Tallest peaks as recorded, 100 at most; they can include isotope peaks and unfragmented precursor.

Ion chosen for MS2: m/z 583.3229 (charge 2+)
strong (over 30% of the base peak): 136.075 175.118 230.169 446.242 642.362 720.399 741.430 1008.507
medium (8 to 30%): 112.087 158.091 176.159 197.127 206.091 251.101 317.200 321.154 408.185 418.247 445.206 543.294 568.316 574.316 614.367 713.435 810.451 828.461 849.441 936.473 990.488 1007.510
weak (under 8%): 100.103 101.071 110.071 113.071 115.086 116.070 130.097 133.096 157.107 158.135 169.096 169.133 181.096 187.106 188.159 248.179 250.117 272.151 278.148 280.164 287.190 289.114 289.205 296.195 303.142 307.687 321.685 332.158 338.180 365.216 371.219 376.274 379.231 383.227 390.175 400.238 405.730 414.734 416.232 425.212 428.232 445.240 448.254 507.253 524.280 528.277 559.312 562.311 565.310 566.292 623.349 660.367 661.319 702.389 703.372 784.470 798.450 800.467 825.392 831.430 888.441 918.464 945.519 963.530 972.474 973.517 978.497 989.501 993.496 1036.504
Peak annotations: y1 +R 175.118, y2 +Y 338.180, y3 +S 425.212, y4 +V 524.280, y5 +V 623.349, y6 +P 720.399, y7 +E 849.441, b1 +[TMT6plex]-S 317.200, b2 +E 446.242, b3 +P 543.294, b4 +V 642.362, b5 +V 741.430, b6 +S 828.461, y1-H2O 157.107, y1-NH3 158.091, y2-NH3 321.154, y3-NH3 408.185, y4-NH3 507.253, y6-H2O 702.389, y6-NH3 703.372, y7-H2O 831.430, b2-H2O 428.232, b6-H2O 810.451, b7-H2O 973.517, a1 289.205, a2 418.247, a4 614.367, a5 713.435, a6 800.467, p-H2O²⁺ 574.316, VS-H2O internal 169.096, PV-CO internal 169.133, VS internal 187.106, PV internal 197.127, SY internal 251.101, PVV internal 296.195, PVVS internal 383.227, immonium R-NH3 112.087, immonium Y 136.075, tag ion 230.169
Putative IDs: {"[TMT6plex]-SEPVVSYR": "99%"}
Chemical formula: C49[13C]4H85N12[15N]O16; Calculated monoisotopic mass: 1164.6342 Da; Mass error: -2.5 ppm; Share of listed intensity explained: 68%; Backbone bonds with an ion: 7 of 7; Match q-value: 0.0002; Neutral mass: 1164.631 Da; Residues the ladder does not order: none

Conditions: This one is from Nematostella vectensis. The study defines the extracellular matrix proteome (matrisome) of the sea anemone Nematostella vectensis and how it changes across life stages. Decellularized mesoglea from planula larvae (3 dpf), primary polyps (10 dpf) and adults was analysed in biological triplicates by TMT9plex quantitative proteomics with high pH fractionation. Conditions of this sample: material: decellularized mesoglea (extracellular matrix). Digestion of the proteins employed trypsin. Instrument for these spectra: Q Exactive.